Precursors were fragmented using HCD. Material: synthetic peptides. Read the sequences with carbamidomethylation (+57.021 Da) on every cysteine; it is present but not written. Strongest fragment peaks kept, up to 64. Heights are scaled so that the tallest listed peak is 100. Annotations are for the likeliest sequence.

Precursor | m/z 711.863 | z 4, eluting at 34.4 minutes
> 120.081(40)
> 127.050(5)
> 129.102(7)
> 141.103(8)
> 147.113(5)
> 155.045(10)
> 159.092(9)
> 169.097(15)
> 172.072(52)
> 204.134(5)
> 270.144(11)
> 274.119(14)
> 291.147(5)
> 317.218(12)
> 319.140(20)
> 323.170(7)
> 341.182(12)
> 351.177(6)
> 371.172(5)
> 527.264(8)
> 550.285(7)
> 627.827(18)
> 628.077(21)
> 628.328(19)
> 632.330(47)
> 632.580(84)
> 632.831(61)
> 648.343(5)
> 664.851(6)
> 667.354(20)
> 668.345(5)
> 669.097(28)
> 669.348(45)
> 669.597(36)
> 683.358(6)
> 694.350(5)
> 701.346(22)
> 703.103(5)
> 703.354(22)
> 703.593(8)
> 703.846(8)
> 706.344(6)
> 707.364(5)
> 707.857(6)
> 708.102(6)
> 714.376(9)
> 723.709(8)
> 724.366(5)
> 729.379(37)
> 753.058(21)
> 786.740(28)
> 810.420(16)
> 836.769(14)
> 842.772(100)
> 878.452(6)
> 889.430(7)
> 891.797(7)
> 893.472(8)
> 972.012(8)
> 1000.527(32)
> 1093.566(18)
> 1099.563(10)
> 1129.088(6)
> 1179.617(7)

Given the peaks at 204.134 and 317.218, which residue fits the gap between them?
Difference 113.084, in line with leucine or isoleucine (L/I) (residue mass 113.084).

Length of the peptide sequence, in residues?
Number of residues: 29.

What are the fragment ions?
y1 +K 147.113; y2 +G 204.134; y3 +L 317.218; y7 701.346; y7²⁺ 351.177; y9 +ST 889.430; y11 +PL 1099.563; y11²⁺ 550.285; y20²⁺ 972.012; y20³⁺ 648.343; y21²⁺ +G 1000.527; y21³⁺ 667.354; y22²⁺ +W 1093.566; y22³⁺ 729.379; y23²⁺ +A 1129.088; y23³⁺ 753.058; y24²⁺ +T 1179.617; y24³⁺ 786.740; y25³⁺ +A 810.420; y26³⁺ +P 842.772; y26⁴⁺ 632.330; y27³⁺ +F 891.797; y27⁴⁺ 669.097; b2 +GN 172.072; b3 +F 319.140; y1-H2O 129.102; b2-NH3 155.045; a3 291.147; precursor-H2O⁴⁺ 707.364; int(PA-CO) 141.103; int(PA) 169.097; int(PAT) 270.144; int(PATA) 341.182; int(PATAW) 527.264; F immonium 120.081; W immonium 159.092; y26⁴⁺+i 632.580; y26⁴⁺+2i 632.831; y27⁴⁺+i 669.348; y27⁴⁺+2i 669.597

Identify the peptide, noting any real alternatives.
GNFPATAWGGTGTVSRGKPLSTPGDDLGK
Match probability: 99%